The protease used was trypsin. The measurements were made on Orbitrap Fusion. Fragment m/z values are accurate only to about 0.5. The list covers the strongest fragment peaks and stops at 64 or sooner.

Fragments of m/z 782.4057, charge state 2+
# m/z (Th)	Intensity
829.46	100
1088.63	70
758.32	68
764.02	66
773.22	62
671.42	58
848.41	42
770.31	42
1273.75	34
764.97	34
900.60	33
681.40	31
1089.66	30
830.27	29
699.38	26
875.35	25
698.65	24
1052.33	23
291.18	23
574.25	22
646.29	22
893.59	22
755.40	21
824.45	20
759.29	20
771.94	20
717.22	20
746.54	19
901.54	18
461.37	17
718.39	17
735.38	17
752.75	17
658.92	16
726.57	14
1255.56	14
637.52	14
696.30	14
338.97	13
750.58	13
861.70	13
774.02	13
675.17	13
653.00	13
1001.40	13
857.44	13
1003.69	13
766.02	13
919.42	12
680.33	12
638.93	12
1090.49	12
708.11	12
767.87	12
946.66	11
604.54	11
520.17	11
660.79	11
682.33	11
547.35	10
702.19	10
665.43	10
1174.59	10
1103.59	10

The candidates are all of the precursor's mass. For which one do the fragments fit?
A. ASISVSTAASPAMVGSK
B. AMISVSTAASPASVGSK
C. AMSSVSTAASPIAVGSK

Best fit: C
The number of matched b and y ions is 7 for A, 6 for B and 17 for C.

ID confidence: firm
Identified fragments: y3 at 291.18, y5 at 461.37, y6 at 574.25, b7-H2O at 646.29, y7 at 671.42, y15++ at 681.40, b8-H2O at 717.22, b8 at 735.38, y8 at 758.32, y8 isotope at 759.29, prec-H2O++ at 773.22, y9 at 829.46, y9 isotope at 830.27, b10-H2O at 875.35, b10 at 893.59, y10 at 900.60, y10 isotope at 901.54, y11 at 1001.40, y12 at 1088.63, y12 isotope at 1089.66, b12 at 1103.59, b13 at 1174.59, b14-H2O at 1255.56, b14 at 1273.75